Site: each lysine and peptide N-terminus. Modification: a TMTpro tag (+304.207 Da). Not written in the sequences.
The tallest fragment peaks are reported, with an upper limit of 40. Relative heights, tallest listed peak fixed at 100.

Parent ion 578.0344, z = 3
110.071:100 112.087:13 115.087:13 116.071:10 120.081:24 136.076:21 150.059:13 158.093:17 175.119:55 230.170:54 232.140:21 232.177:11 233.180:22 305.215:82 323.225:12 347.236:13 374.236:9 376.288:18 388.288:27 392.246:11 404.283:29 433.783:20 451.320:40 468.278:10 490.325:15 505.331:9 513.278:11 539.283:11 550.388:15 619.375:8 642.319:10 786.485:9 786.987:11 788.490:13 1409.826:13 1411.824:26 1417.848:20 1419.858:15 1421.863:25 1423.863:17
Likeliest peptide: VTGGMKVK
How sure: high
PTMs: only the fixed ones; Formula: C59[13C]21H141N13[15N]6O19S; Calculated monoisotopic mass: 1731.0898 Da; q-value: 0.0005; Source protein: Small ribosomal subunit protein uS11 (RPS14, P62263); Residues: 56-63; Residues whose order the peaks leave open: M5-K6
Ion assignments:
ion	m/z
y(1)	451.320
y(2)	550.388
b(1)	404.283
b(2)	505.331
b(4)	619.375
a(1)	376.288
cleaved tag	305.215

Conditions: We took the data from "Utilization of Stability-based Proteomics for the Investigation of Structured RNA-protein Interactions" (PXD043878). Origin (species): Homo sapiens. Sample details: strain: LNCaP; material: nuclear lysate. Peptides were produced with trypsin as the protease. The peptide ions were fragmented by HCD; the mass spectrometer was Orbitrap Exploris 480.